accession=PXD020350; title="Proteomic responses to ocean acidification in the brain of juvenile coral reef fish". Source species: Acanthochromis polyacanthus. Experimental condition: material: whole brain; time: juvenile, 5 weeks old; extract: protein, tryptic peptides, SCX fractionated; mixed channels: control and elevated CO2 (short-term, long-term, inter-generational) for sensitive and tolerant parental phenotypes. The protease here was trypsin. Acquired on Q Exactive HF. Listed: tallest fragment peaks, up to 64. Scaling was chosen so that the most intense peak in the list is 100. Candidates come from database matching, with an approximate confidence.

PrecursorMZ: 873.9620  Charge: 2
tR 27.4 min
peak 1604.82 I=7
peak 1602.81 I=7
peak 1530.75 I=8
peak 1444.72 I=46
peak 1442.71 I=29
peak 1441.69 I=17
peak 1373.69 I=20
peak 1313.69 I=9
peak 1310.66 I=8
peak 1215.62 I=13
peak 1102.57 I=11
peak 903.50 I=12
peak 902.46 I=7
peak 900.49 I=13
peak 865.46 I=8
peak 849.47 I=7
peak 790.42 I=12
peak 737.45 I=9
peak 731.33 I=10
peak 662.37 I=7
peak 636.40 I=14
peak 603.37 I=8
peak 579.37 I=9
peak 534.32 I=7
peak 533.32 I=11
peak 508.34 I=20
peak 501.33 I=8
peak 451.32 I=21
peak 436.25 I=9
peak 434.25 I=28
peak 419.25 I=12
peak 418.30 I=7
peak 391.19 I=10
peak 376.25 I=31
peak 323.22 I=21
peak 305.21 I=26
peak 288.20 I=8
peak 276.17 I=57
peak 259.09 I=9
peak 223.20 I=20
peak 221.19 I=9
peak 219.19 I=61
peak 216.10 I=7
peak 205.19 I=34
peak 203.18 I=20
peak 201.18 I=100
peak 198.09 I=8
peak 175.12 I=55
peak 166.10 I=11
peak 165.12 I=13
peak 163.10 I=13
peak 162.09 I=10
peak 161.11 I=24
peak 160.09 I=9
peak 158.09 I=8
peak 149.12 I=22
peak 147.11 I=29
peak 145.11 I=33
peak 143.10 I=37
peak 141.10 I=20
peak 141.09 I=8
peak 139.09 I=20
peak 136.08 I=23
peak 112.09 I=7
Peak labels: y1 = 175.12, y2 = 276.17, y3 = 391.19, y7 = 731.33, b1 = 434.25, b2 = 533.32, b3 = 662.37, b4 = 790.42, y1-NH3 = 158.09, precursor-NH3 2+ = 865.46, immonium R-NH3 = 112.09, tag ion = 305.21
Hits: {"[iTRAQ8plex]-EVEQLLGPADDTR": "99%"}
PTMs: an iTRAQ 8-plex tag on the N-terminus | Formula: C67[13C]7H123N20[15N]O27 | Calculated mass: 1745.9102 Da | Backbone bonds with an ion: 8 of 12 | Source protein: U5 small nuclear ribonucleoprotein 200 kDa helicase (A0A3Q1FMF9) | Residues: 156-168 | Measured neutral mass: 1745.909 Da